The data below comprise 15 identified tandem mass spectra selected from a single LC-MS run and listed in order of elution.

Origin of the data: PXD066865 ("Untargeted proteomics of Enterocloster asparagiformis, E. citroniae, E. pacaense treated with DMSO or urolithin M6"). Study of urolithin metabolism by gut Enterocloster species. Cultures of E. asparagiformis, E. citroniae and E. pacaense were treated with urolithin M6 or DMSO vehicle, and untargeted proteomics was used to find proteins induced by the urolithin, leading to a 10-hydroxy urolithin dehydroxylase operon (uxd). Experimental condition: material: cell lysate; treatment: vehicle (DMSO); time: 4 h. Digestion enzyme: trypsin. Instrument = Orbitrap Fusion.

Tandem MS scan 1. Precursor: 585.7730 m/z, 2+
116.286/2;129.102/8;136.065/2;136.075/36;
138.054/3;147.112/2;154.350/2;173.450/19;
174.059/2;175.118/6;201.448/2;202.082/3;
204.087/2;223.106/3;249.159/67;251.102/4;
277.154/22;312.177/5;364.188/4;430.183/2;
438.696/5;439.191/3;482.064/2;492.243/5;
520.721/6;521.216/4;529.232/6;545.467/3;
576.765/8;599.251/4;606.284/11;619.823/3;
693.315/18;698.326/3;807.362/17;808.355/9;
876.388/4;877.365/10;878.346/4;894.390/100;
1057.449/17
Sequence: IYSNSNSTER [almost certain]
Fragment annotation:
136.08 imm. Y
175.12 y1
202.08 SN internal
223.11 YS-CO internal
249.16 a2
251.10 YS internal
277.15 b2
364.19 b3
438.70 y8-H2O(2+)
439.19 y8-NH3(2+)
492.24 y4
520.72 y9-NH3(2+)
529.23 y9(2+)
576.77 precursor-H2O(2+)
606.28 y5
693.32 y6
807.36 y7
876.39 y8-H2O
877.37 y8-NH3
894.39 y8
1057.45 y9

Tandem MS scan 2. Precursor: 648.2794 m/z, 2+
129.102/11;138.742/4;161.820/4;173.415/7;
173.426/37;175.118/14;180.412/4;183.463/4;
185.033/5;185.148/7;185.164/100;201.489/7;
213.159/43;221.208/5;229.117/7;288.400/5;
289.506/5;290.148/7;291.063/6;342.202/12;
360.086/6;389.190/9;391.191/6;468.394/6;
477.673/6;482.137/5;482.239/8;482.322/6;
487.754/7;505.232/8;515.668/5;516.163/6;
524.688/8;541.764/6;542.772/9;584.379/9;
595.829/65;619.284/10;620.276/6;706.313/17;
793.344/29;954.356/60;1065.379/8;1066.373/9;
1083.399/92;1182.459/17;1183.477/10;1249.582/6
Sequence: IVEC[+58.0055]SSNNTDR [highly likely]
Fragment annotation:
175.12 y1
185.16 a2
213.16 b2
229.12 VE internal
290.15 y2
291.06 EC[+58.0055] internal
342.20 b3
391.19 y3
505.23 y4
619.28 y5
706.31 y6
793.34 y7
954.36 y8
1065.38 y9-H2O
1066.37 y9-NH3
1083.40 y9
1182.46 y10

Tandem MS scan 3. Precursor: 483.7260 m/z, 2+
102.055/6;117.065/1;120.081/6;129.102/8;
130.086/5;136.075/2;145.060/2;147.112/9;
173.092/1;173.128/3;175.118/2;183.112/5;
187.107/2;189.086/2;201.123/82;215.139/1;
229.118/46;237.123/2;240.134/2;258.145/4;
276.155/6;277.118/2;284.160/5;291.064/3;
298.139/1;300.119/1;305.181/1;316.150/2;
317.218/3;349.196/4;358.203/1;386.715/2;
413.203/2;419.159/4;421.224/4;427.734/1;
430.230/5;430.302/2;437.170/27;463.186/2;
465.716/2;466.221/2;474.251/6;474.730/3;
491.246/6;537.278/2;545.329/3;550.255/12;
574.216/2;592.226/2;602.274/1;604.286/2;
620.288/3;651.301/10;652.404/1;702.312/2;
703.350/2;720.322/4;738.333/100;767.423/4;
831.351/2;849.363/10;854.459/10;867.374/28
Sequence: VESTIC[+58.0055]EK [highly likely]
Fragment annotation:
102.06 imm. E
129.10 y1-H2O
130.09 y1-NH3
147.11 y1
189.09 ST internal
201.12 a2
215.14 TI internal
229.12 b2
258.15 y2-H2O
276.16 y2
291.06 C[+58.0055]E internal
298.14 b3-H2O
316.15 b3
419.16 y3-H2O
437.17 y3
463.19 STIC[+58.0055] internal
550.26 y4
651.30 y5
720.32 y6-H2O
738.33 y6
849.36 y7-H2O
867.37 y7

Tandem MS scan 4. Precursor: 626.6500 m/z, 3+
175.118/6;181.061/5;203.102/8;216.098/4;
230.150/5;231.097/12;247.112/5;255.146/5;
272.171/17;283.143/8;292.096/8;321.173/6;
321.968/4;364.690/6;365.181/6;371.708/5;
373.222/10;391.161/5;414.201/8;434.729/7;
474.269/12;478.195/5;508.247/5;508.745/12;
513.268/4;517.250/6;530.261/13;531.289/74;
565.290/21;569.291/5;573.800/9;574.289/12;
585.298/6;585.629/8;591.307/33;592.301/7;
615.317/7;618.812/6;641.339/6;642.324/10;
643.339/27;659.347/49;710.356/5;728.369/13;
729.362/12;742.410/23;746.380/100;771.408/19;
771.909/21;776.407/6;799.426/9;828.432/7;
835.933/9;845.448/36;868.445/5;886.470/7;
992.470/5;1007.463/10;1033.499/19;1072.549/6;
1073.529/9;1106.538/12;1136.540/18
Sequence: TKDANLVGSM(+15.99)VSQGTTPR [almost certain]
Fragment annotation:
175.12 y1
203.10 TT internal
216.10 SQ internal
230.15 b2
247.11 M(+15.99)V internal
255.15 y2-NH3
272.17 y2
292.10 GSM(+15.99) internal
321.17 y6-H2O(2+)
364.69 y7-H2O(2+)
365.18 y7-NH3(2+)
371.71 b7(2+)
373.22 y3
391.16 VGSM(+15.99) internal
414.20 DANL internal
434.73 b9-H2O(2+)
474.27 y4
508.25 b10-H2O(2+)
508.75 b10-NH3(2+)
517.25 b10(2+)
530.26 b5
531.29 y5
641.34 y6-H2O
642.32 y6-NH3
643.34 b6
659.35 y6
728.37 y7-H2O
729.36 y7-NH3
742.41 b7
746.38 y7
799.43 b8
828.43 y8-NH3
845.45 y8
868.45 b9-H2O
886.47 b9
992.47 y9
1033.50 b10
1136.54 y11

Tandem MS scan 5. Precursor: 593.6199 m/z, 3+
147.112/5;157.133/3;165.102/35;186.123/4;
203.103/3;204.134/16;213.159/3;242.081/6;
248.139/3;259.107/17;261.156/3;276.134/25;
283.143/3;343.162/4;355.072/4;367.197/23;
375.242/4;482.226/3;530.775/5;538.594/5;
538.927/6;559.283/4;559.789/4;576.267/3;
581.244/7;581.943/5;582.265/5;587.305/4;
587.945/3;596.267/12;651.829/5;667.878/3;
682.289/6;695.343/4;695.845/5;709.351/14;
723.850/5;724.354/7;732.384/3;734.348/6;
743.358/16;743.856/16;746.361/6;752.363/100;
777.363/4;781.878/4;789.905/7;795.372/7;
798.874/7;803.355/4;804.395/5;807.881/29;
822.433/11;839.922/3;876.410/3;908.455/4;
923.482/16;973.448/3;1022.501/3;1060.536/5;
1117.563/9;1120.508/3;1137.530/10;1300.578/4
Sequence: FQGGSNAGHTIINDYGK [almost certain]
Fragment annotation:
147.11 y1
186.12 y2-H2O
204.13 y2
248.14 a2
259.11 b2-NH3
276.13 b2
343.16 IND internal
367.20 y3
482.23 y4
530.78 y9(2+)
559.28 y10(2+)
559.79 y10(2+) isotope
587.95 precursor-NH3(3+)
596.27 y5
651.83 y12(2+)
695.34 y13(2+)
695.85 y13(2+) isotope
709.35 y6
723.85 y14(2+)
724.35 y14(2+) isotope
743.36 y15-H2O(2+)
743.86 y15-NH3(2+)
752.36 y15(2+)
822.43 y7
923.48 y8
1060.54 y9
1117.56 y10

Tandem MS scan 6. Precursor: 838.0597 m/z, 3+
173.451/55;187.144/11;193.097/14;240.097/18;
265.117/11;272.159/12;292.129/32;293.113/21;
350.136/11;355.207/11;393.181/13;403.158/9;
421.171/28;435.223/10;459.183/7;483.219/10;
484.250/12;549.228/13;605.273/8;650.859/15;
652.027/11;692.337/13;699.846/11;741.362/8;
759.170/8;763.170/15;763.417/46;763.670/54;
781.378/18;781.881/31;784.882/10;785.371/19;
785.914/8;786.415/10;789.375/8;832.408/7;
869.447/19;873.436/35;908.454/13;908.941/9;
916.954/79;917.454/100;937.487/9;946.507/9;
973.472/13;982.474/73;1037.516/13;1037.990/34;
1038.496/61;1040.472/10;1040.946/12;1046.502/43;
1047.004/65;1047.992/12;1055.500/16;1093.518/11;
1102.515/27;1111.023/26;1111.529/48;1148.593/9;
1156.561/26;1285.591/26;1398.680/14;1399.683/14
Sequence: AGYEQMSALYLETADQEKEHAK [highly likely]; or AGYEQMASLYLETADQEKEHAK [less likely]
Different peptides fit this precursor.
Fragment annotation for the leading candidate:
265.12 YE-CO internal
272.16 SAL internal
292.13 b3
293.11 YE internal
350.14 GYE internal
355.21 y3
403.16 b4-H2O
421.17 b4
435.22 y7(2+)
484.25 y4
549.23 b5
699.85 y12(2+)
781.38 y13(2+)
781.88 y13(2+) isotope
869.45 y7
873.44 y15(2+)
916.95 y16(2+)
917.45 y16(2+) isotope
973.47 y17-H2O(2+)
982.47 y17(2+)
1037.99 y18-NH3(2+)
1038.50 y18-NH3(2+) isotope
1046.50 y18(2+)
1047.00 y18(2+) isotope
1055.50 y9
1102.52 y19-NH3(2+)
1111.02 y19(2+)
1111.53 y19(2+) isotope
1156.56 y10
1285.59 y11
1398.68 y12
1399.68 y12 isotope

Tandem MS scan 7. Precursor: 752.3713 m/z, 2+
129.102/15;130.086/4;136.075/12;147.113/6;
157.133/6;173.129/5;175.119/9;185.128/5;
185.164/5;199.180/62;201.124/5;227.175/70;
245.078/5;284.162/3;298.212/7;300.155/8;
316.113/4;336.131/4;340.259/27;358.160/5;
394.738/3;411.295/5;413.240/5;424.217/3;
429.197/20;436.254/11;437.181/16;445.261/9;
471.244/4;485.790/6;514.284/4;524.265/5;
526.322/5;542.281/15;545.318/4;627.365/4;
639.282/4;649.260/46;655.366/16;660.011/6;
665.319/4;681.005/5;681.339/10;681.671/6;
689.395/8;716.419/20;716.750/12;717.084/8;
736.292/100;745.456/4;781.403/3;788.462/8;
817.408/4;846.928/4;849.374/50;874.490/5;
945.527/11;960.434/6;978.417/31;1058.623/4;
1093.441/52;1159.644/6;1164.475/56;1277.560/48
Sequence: IILADEISPDTC[+58.0055]R [highly likely]
Fragment annotation:
157.13 LA-CO internal
173.13 IS-CO internal
175.12 y1
185.13 LA internal
199.18 a2
201.12 IS internal
227.18 b2
245.08 DE internal
298.21 ILA internal
300.16 LAD internal
316.11 ADE internal
336.13 y2
340.26 b3
358.16 DEI internal
411.30 b4
413.24 ILAD internal
429.20 LADE internal
437.18 y3
526.32 b5
627.37 a6
639.28 y11(2+)
649.26 y5
655.37 b6
736.29 y6
849.37 y7
978.42 y8
1093.44 y9
1164.48 y10
1277.56 y11

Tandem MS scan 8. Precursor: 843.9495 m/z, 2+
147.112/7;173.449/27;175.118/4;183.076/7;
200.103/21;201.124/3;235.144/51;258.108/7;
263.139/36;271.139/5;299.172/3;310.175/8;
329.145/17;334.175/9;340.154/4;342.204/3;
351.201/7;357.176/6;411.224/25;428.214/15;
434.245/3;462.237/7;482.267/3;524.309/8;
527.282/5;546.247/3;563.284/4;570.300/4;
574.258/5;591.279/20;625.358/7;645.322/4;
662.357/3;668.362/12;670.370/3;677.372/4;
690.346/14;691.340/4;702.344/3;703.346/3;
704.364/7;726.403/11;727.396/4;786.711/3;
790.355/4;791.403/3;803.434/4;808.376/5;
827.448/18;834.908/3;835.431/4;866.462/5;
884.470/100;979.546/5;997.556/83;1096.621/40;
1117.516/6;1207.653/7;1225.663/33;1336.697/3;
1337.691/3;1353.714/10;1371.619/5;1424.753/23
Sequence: YVAQEVLGTTTITYK [almost certain]
Fragment annotation:
147.11 y1
200.10 AQ internal
235.14 a2
258.11 QE internal
263.14 b2
299.17 VAQ internal
310.18 y2
329.15 AQE internal
334.18 b3
342.20 EVL internal
357.18 QEV internal
411.22 y3
428.21 VAQE internal
462.24 b4
524.31 y4
563.28 a5
574.26 b5-NH3
591.28 b5
625.36 y5
668.36 y12-H2O(2+)
677.37 y12(2+)
690.35 b6
704.36 y13-NH3(2+)
726.40 y6
803.43 b7
827.45 y7
835.43 precursor-NH3(2+)
866.46 y8-H2O
884.47 y8
979.55 y9-H2O
997.56 y9
1096.62 y10
1207.65 y11-H2O
1225.66 y11
1336.70 y12-NH3
1337.69 y12-NH3 isotope
1353.71 y12
1424.75 y13

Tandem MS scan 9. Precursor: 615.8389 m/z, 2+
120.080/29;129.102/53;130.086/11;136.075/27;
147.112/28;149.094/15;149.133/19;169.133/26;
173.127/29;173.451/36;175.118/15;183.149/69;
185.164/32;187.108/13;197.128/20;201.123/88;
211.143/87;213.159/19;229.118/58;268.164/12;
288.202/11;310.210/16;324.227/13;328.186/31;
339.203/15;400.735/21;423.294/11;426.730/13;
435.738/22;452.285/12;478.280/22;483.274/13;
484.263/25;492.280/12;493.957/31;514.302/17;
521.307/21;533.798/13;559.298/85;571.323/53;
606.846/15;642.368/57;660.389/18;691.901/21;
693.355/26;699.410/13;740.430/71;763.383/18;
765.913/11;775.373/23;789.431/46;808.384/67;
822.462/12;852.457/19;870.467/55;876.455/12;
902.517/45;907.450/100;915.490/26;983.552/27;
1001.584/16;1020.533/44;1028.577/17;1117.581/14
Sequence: LPIVDGDFNLK [almost certain]
Fragment annotation:
120.08 imm. F
129.10 y1-H2O
130.09 y1-NH3
147.11 y1
183.15 a2
211.14 b2
310.21 PIV internal
324.23 b3
423.29 b4
521.31 y4
559.30 y10(2+)
693.36 y6
808.38 y7
907.45 y8
1020.53 y9
1117.58 y10
Another precursor seems to contribute: DIVIETAELVK (2+, m/z 615.35): b2 229.12, b3 328.19, y6 660.39, y7 789.43, y8 902.52, y9 1001.58

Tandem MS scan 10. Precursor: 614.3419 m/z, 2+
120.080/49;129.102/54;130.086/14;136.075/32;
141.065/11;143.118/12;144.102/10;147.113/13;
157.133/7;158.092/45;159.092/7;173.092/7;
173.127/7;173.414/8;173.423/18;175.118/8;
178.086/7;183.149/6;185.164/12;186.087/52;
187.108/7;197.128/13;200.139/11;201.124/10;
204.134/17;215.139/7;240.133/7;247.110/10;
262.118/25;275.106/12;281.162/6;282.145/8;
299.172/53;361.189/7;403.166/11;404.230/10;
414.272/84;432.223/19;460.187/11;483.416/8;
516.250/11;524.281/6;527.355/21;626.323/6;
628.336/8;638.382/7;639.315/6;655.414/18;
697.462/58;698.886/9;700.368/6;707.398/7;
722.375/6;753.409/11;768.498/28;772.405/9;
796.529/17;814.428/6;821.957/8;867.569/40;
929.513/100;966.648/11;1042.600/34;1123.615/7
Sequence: NAIC[+58.0055]IQLPIGK [highly likely]
Fragment annotation:
129.10 y1-H2O
130.09 y1-NH3
147.11 y1
158.09 a2
186.09 b2
187.11 y2-NH3
204.13 y2
247.11 IC[+58.0055]-CO internal
275.11 IC[+58.0055] internal
281.16 b3-H2O
282.15 b3-NH3
299.17 b3
403.17 C[+58.0055]IQ internal
414.27 y4
460.19 b4
516.25 IC[+58.0055]IQ internal
527.36 y5
638.38 y6-NH3
655.41 y6
768.50 y7
929.51 y8
1042.60 y9
Another precursor seems to contribute: GGFVAVPVVLAAK (2+, m/z 614.38): b3 262.12, b4 361.19, b5 432.22, y7 697.46, y8 796.53, y9 867.57

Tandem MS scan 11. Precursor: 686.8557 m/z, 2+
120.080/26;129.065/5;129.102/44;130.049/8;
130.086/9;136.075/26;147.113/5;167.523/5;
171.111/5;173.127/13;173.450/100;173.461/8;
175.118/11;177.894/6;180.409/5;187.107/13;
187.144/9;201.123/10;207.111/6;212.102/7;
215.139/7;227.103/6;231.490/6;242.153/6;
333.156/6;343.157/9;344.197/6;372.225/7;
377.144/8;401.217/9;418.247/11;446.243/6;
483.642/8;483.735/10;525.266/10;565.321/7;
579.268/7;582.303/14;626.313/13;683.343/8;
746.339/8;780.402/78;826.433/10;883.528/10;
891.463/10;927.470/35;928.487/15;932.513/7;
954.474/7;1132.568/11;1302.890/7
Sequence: AGLGFFPTPFYR [almost certain]
Fragment annotation:
120.08 imm. F
129.07 b2
136.08 imm. Y
175.12 y1
242.15 b3
446.24 b5
582.30 y4
683.34 y5
780.40 y6
927.47 y7

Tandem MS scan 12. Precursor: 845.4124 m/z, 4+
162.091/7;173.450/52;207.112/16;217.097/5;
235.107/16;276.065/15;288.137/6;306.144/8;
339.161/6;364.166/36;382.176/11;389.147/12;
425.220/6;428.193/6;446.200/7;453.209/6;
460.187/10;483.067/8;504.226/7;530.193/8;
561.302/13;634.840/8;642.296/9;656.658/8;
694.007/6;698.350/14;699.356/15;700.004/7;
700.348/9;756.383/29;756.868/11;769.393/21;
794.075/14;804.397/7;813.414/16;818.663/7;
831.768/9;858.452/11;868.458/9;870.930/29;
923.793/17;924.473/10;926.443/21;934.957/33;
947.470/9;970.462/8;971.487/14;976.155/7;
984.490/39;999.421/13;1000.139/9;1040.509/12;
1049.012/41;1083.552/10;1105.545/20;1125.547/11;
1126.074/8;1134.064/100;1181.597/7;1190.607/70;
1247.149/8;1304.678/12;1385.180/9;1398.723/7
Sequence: FSFASAC[+58.0055]NLLGLEVQDLDEGKSQVAHGETVR [highly likely]
Fragment annotation:
207.11 a2
217.10 b2-H2O
235.11 b2
276.07 C[+58.0055]N internal
306.14 SFA internal
364.17 b3-H2O
382.18 b3
389.15 C[+58.0055]NL internal
425.22 a4
453.21 b4
460.19 AC[+58.0055]NL internal
561.30 y5
634.84 y12(2+)
656.66 y18(3+)
698.35 y6
699.36 y13(2+)
756.38 y21(3+)
756.87 y14(2+)
769.39 y7
794.08 y22(3+)
813.41 y15(2+)
831.77 y23(3+)
868.46 y8
870.93 y16(2+)
926.44 y17-NH3(2+)
934.96 y17(2+)
976.16 y27(3+)
984.49 y18(2+)
999.42 b9
1040.51 y19-NH3(2+)
1049.01 y19(2+)
1083.55 y10
1105.55 y20(2+)
1125.55 y21-NH3(2+)
1134.06 y21(2+)
1181.60 y22-H2O(2+)
1190.61 y22(2+)
1247.15 y23(2+)

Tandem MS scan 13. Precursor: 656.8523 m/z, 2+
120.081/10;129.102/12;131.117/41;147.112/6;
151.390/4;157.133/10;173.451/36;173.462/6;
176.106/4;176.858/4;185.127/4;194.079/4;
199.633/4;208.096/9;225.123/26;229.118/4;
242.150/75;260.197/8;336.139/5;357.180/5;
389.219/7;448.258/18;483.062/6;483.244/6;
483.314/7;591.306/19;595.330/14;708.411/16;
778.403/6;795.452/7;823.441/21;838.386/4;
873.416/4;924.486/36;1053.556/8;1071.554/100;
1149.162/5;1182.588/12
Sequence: LQFTDIFGMLK [almost certain]
Fragment annotation:
120.08 imm. F
129.10 y1-H2O
147.11 y1
225.12 b2-NH3
229.12 DI internal
242.15 b2
260.20 y2
336.14 FGM internal
389.22 b3
448.26 y4
591.31 y10-H2O(2+)
595.33 y5
708.41 y6
823.44 y7
924.49 y8
1071.55 y9
1182.59 y10-NH3

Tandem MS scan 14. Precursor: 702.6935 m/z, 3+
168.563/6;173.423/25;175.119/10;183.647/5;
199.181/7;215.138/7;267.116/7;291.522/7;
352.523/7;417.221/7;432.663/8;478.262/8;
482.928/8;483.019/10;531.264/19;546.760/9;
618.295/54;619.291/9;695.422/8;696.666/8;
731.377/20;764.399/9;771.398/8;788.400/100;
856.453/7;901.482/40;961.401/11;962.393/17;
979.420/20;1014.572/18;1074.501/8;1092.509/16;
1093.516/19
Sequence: MYDDNGLGLILLGLSNGGQR [highly likely]
Fragment annotation:
175.12 y1
267.12 a2
417.22 y4
531.26 y5
618.30 y6
731.38 y7
788.40 y8
901.48 y9
961.40 b9-H2O
962.39 b9-NH3
979.42 b9
1014.57 y10
1074.50 b10-H2O
1092.51 b10
1093.52 b10 isotope

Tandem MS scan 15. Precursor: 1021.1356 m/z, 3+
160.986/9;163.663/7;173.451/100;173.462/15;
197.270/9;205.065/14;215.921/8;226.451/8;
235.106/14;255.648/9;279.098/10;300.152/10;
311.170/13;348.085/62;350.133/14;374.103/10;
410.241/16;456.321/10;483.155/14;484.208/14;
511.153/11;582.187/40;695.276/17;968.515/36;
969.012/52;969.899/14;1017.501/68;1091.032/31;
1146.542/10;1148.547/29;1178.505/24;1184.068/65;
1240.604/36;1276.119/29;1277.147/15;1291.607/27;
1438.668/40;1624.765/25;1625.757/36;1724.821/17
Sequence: C[+58.0055]ADYALADFPNVVSVFIC[+58.0055]GDENDKLAR [highly likely]
Fragment annotation:
205.07 a2
235.11 YA internal
279.10 DY internal
311.17 PNV internal
348.09 b3
350.13 ADY internal
410.24 PNVV internal
483.16 a4
511.15 b4
582.19 b5
695.28 b6
1017.50 y9
1091.03 y19(2+)
1148.55 y20(2+)
1178.51 y10
1184.07 y21(2+)
1240.60 y22(2+)
1276.12 y23(2+)
1291.61 y11
1438.67 y12
1624.77 y14
1625.76 y14 isotope